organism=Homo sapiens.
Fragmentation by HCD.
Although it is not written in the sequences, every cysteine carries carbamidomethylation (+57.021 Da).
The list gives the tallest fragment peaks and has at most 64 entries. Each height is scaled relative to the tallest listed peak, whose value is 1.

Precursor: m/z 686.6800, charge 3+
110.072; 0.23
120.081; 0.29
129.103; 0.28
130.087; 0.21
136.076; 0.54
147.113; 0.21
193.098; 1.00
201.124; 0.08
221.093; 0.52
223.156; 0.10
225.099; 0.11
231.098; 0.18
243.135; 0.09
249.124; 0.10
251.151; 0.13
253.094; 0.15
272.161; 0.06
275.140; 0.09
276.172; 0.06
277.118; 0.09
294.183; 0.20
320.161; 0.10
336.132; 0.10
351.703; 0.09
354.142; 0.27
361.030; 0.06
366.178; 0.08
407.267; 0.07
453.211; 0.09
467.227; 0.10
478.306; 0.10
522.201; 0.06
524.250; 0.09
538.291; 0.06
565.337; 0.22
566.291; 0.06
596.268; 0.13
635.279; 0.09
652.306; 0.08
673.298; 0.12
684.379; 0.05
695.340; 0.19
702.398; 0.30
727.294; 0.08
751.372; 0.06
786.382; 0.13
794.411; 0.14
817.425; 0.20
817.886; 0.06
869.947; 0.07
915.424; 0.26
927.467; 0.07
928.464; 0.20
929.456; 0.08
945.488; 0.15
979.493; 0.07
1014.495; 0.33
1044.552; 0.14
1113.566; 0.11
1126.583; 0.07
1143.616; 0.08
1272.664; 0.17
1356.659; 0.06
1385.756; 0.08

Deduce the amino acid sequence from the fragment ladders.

The precursor at m/z 686.6800, charge 3+, has a neutral mass of 2057.018 Da.

Series: y; read from: C-terminus; start: water plus a proton (19.018):
y1 147.113: +128.095 = K
y2 294.183: +147.070 = F
y3 407.267: +113.084 = L/I
y4 478.306: +71.039 = A
y5 565.337: +87.031 = S
y6 702.398: +137.061 = H
y7 817.425: +115.027 = D
y8 945.488: +128.063 = Q
y9 1044.552: +99.064 = V
y10 1143.616: +99.064 = V
y11 1272.664: +129.048 = E
y12 1385.756: +113.092 = L/I
Taking the last y ion from MH+ leaves 672.27 = a gap of unknown composition

b ladder (N-terminus first), start = proton (1.007):
b2 221.093: +220.086 = a gap consistent with G + Y
b3 320.161: +99.068 = V
b(n) 673.298: +353.137 = a gap of unknown composition
b(n) 786.382: +113.084 = L/I
b(n) 915.424: +129.042 = E
b(n) 1014.495: +99.071 = V
b(n) 1113.566: +99.071 = V
b(n) 1356.659: +243.093 = a gap consistent with D + Q, or E + N, or G + W

Result: <220.086>V<353.137>LEVVQDHSALFK, incomplete where a mass is shown. I and L are not distinguished.

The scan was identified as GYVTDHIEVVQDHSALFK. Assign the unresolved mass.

GY accounts for the 220.086 gap (calc. 220.085).
TDH accounts for the 353.137 gap (calc. 353.134).
The peptide's calculated mass is 2057.022 Da.

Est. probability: 0.99
Fragment annotation: 147.113 [y1 +K], 294.183 [y2 +F], 407.267 [y3 +L], 478.306 [y4 +A], 565.337 [y5 +S], 702.398 [y6 +H], 351.703 [y6²⁺], 817.425 [y7 +D], 945.488 [y8 +Q], 1044.552 [y9 +V], 1143.616 [y10 +V], 1272.664 [y11 +E], 1385.756 [y12 +I], 869.947 [y15²⁺ +TDH], 221.093 [b2 +GY], 320.161 [b3 +V], 673.298 [b6 +TDH], 786.382 [b7 +I], 915.424 [b8 +E], 1014.495 [b9 +V], 1113.566 [b10 +V], 1356.659 [b12 +QD], 129.103 [y1-H2O], 130.087 [y1-NH3], 276.172 [y2-H2O], 927.467 [y8-H2O], 928.464 [y8-NH3], 817.886 [b15-NH3²⁺], 193.098 [a2], 201.124 [int VT], 223.156 [int HI-CO], 225.099 [int HS], 243.135 [int IE], 251.151 [int HI], 253.094 [int DH], 272.161 [int SAL], 336.132 [int TDH-H2O], 354.142 [int TDH], 366.178 [int DHI], 453.211 [int VTDH], 467.227 [int TDHI], 110.072 [imm H], 120.081 [imm F], 136.076 [imm Y]